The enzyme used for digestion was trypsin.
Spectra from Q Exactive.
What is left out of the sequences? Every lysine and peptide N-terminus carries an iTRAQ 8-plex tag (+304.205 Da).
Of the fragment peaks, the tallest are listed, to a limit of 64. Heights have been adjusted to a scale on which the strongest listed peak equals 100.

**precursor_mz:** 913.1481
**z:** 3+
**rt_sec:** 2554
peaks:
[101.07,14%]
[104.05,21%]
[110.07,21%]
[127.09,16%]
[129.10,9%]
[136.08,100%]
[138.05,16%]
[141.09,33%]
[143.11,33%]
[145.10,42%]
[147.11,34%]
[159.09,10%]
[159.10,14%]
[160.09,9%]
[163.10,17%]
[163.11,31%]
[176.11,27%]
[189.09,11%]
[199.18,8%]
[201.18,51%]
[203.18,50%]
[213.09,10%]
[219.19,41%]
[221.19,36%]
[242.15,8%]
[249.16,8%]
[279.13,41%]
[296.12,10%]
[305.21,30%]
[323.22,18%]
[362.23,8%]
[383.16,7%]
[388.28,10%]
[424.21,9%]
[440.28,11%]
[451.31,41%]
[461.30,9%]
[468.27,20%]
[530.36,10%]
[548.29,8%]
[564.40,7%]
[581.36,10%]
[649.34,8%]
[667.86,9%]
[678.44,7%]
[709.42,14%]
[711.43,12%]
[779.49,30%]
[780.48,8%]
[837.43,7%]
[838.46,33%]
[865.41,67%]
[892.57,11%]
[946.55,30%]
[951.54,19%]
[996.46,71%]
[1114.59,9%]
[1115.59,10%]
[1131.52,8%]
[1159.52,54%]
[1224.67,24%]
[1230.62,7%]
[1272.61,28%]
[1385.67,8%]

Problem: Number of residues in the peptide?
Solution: It contains 19 residues.

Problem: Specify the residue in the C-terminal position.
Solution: Tyrosine, symbol Y.

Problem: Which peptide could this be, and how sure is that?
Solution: GGETSEMYLIQPDTSIKPY (0.99)

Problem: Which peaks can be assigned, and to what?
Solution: [(136.08, "imm Y"), (996.46, "b7"), (865.41, "b6"), (1159.52, "b8"), (279.13, "y2"), (946.55, "internal-PDTSIK"), (305.21, "cleaved tag"), (1272.61, "b9"), (1224.67, "y8"), (104.05, "imm M"), (101.07, "imm Q"), (711.43, "y3"), (667.86, "y9-H2O²⁺"), (548.29, "b3"), (649.34, "b4"), (1385.67, "b10"), (362.23, "b1"), (1131.52, "a8")]

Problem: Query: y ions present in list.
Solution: y2, y3 and y8.

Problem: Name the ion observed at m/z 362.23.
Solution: The peak at m/z 362.23 is assigned to b1, which represents the first residue (G), charge 1+.